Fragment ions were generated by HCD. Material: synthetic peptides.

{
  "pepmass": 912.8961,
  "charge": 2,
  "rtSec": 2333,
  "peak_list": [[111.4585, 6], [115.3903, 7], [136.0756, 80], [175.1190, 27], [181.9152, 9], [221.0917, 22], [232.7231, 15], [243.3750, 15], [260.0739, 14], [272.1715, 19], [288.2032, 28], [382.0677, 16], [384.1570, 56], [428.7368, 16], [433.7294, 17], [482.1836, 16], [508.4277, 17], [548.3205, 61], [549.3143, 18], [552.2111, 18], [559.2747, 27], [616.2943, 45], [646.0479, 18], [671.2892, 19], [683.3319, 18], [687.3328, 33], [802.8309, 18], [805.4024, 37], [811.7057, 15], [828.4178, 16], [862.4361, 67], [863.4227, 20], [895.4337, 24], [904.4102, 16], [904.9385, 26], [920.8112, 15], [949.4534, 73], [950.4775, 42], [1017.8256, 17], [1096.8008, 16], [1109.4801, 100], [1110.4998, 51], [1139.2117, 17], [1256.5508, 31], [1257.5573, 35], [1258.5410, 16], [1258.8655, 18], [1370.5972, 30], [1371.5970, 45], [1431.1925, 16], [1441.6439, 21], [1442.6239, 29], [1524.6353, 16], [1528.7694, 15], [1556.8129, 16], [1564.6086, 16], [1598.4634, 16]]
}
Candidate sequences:
* GYYANFC[Carbamidomethyl]SGPC[Carbamidomethyl]PYLR (99%)
Modified residues: carbamidomethylation on C7 and carbamidomethylation on C11
Formula: C82H113N21O23S2
Calculated monoisotopic mass: 1823.7760 Da
Mass error: +0.9 ppm
Measured neutral mass: 1823.778 Da
Ion assignments: 175.1190 = y1 | 288.2032 = y2 | 548.3205 = y4 | 805.4024 = y6 | 862.4361 = y7 | 949.4534 = y8 | 1109.4801 = y9 | 1256.5508 = y10 | 1370.5972 = y11 | 1441.6439 = y12 | 221.0917 = b2 | 384.1570 = b3 | 552.2111 = b5-NH3 | 136.0756 = imm. Y | 1257.5573 = y10 M+1 | 1371.5970 = y11 M+1